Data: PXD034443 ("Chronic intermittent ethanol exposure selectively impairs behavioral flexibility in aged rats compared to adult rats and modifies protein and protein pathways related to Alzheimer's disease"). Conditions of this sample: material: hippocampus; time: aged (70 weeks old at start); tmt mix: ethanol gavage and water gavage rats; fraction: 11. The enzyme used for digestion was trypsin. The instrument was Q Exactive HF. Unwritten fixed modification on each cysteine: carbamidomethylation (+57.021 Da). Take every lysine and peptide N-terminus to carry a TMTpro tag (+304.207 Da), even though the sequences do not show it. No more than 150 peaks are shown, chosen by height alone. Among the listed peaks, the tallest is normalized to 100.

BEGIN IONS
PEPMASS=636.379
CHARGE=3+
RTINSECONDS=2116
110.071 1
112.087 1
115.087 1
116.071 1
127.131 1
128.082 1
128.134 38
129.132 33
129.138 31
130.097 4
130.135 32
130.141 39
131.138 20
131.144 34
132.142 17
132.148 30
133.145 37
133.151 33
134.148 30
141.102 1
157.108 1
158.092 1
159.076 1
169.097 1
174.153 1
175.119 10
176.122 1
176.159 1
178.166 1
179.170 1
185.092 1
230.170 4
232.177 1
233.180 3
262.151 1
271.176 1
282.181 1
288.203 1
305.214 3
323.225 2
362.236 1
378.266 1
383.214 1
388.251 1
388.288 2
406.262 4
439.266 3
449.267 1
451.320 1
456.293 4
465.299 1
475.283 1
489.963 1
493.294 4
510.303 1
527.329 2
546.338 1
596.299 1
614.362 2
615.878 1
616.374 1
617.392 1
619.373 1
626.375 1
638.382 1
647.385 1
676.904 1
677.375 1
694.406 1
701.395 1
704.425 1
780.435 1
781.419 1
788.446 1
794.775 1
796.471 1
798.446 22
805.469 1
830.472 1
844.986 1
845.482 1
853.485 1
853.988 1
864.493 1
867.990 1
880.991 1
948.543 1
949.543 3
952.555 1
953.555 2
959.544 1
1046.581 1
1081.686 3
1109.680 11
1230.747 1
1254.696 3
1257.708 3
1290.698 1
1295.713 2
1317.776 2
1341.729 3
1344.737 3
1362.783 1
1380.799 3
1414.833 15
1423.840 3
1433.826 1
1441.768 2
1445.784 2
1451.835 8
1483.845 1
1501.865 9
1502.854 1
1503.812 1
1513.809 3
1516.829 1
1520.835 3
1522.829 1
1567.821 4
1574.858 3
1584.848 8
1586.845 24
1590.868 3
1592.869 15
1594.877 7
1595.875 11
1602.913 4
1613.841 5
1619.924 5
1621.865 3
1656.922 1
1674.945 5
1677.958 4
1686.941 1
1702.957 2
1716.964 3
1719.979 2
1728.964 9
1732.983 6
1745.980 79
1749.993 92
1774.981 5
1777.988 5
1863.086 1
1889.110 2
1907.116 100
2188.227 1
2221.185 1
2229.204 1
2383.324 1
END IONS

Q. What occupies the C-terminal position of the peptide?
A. It is arginine (R).

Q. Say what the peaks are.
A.
- y1, 175.12
- y2, 288.20
- y4, 456.29
- y5, 527.33
- y6, 614.36
- y7, 701.40
- y8, 798.45
- y9, 1230.75
- y9 2+, 615.88
- y10, 1317.78
- y11, 1414.83
- y12, 1501.87
- b1, 406.26
- b2, 493.29
- b4, 677.38
- b5, 1109.68
- b7 2+, 647.39
- b8, 1380.80
- b9, 1451.84
- b11, 1619.92
- y1-H2O, 157.11
- y1-NH3, 158.09
- y2-NH3, 271.18
- y4-NH3, 439.27
- y5-NH3, 510.30
- y8-H2O, 780.44
- y8-NH3, 781.42
- y12-H2O, 1483.85
- b2-H2O, 475.28
- b5-H2O 2+, 546.34
- b7-H2O 2+, 638.38
- b8-H2O, 1362.78
- b9-H2O, 1433.83
- a1, 378.27
- a2, 465.30
- a5, 1081.69
- a9, 1423.84
- precursor, 1907.12
- internal-PAL, 282.18
- internal-PSK, 617.39
- internal-SPSK, 704.43
- imm. R-NH3, 112.09
- tag ion, 305.21
- reporter ion, 127.13
- reporter ion, 128.13
- reporter ion, 129.13
- reporter ion, 129.14
- reporter ion, 130.14
- reporter ion, 130.14
- reporter ion, 131.14
- reporter ion, 131.14
- reporter ion, 132.14
- reporter ion, 132.15
- reporter ion, 133.15
- reporter ion, 133.15
- reporter ion, 134.15
- y1 13C, 176.12

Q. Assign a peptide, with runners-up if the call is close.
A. {"TSPSKPSSAPALR": "99%"}

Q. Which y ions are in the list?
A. y1, y2, y4, y5, y6, y7, y8, y9, y10, y11 and y12.

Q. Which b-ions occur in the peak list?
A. b1, b2, b4, b5, b7, b8, b9 and b11.

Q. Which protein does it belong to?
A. Microtubule-associated protein 4 (Map4, Q5M7W5), residues 760 to 772.